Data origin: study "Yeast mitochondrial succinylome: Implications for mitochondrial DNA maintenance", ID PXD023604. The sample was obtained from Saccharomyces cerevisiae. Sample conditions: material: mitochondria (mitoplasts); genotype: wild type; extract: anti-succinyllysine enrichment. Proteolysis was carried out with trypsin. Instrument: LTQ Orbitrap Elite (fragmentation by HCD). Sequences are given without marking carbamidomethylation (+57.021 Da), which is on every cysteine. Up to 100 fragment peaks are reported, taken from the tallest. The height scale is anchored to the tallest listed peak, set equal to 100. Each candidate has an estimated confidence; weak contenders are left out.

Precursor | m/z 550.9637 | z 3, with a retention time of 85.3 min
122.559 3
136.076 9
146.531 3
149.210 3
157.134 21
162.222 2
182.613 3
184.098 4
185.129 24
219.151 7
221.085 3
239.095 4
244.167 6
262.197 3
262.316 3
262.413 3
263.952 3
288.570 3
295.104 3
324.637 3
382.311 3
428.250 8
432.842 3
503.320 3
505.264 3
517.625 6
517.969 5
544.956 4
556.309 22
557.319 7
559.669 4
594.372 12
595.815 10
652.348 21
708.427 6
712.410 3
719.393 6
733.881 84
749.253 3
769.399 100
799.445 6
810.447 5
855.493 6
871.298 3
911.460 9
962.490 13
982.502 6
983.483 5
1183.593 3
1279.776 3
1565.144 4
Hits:
1. IAYLK(succ)YKDPQSPK | 98%
Elemental formula: C77H119N17O23
Theoretical neutral mass: 1649.8665 Da
Precursor error: +1.7 ppm
Share of listed intensity explained: 66%
Residues the ladder does not order: K7-D8, P9-S11, P12-K13
Peaks accounted for: y(2)+ 244.167 | y(5)+ 556.309 | y(7)+ 799.445 | y(8)+ 962.490 | y(9)++ 595.815 | y(10)++ 652.348 | y(11)++ 733.881 | y(12)++ 769.399 | b(2)+ 185.129 | a(2)+ 157.134 | precursor-H2O+++ 544.956 | YLK(succ) internal 505.264 | immonium Y 136.076